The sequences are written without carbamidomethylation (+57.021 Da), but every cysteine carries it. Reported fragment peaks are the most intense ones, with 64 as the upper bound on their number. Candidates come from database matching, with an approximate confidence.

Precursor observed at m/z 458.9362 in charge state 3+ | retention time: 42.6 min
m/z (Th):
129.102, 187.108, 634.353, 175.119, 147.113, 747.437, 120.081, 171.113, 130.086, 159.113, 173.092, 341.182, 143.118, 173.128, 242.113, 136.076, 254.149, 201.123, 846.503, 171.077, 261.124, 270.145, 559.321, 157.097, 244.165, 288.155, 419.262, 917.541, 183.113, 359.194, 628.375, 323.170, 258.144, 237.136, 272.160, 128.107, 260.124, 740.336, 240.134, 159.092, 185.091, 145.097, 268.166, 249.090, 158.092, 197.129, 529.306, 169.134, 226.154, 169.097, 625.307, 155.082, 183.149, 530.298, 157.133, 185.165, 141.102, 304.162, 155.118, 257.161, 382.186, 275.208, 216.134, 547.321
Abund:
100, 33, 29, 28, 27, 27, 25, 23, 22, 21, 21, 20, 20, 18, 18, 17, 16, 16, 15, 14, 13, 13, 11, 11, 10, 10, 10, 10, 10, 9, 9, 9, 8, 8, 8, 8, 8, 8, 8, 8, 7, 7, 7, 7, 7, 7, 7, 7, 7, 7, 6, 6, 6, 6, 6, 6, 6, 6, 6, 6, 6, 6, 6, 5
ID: LGVSTAVLSQGSKK (confidence 99%)
Modified residues: none; Calculated monoisotopic mass: 1373.7878 Da; Cleavages seen: 9 of 13; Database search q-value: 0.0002; Precursor neutral mass: 1373.787 Da
Peak annotations: 129.102 y1-H2O, 634.353 y6, 147.113 y1, 747.437 y7, 171.113 b2, 130.086 y1-NH3, 143.118 a2, 242.113 internal STA-H2O, 254.149 internal TAV-H2O, 846.503 y8, 270.145 internal VST-H2O, 288.155 internal VST, 419.262 y4, 917.541 y9, 359.194 internal VSTA, 272.160 internal TAV, 260.124 internal STA, 530.298 y5-NH3, 275.208 y2, 547.321 y5

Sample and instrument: Digestion enzyme: trypsin. Mass spectrometer used: Q Exactive.